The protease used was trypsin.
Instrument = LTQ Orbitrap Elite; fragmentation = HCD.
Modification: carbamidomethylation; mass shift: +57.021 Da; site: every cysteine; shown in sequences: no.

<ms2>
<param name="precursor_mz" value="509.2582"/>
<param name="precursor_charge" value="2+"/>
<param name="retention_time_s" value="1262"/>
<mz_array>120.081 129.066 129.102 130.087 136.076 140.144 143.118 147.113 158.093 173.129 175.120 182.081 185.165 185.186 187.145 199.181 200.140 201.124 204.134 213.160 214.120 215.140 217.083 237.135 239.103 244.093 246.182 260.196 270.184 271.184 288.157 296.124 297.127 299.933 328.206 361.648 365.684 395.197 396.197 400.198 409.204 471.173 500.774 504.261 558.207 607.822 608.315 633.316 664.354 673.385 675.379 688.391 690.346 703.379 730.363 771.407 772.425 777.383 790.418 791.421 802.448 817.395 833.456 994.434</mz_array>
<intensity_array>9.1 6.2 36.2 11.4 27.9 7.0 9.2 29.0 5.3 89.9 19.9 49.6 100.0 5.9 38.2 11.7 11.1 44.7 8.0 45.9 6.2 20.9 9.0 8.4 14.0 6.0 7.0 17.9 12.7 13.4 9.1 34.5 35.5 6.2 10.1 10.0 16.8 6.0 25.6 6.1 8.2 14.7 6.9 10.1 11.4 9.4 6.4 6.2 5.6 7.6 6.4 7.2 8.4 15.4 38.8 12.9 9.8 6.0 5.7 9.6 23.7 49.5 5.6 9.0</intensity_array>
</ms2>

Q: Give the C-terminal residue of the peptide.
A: Residue: lysine (K).

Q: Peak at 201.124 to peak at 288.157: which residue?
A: The gap amounts to 87.033; the matching residue is serine (S) at residue mass 87.032.

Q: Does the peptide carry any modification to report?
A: Yes: deamidation on Q6.

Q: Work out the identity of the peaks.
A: 147.113 y_1 +K; 260.196 y_2 +I; 504.261 y_4 +Q(deam)D; 633.316 y_5 +E; 730.363 y_6 +P; 365.684 y_6++; 817.395 y_7 +S; 409.204 y_7++; 201.124 b_2 +SL; 288.157 b_3 +S; 129.102 y_1-H2O; 130.087 y_1-NH3; 400.198 y_7-H2O++; 173.129 a_2; 471.173 internal PEQ(deam)D

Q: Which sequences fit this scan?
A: SLSPEQ(deam)DIK
Match confidence: highly likely, 95%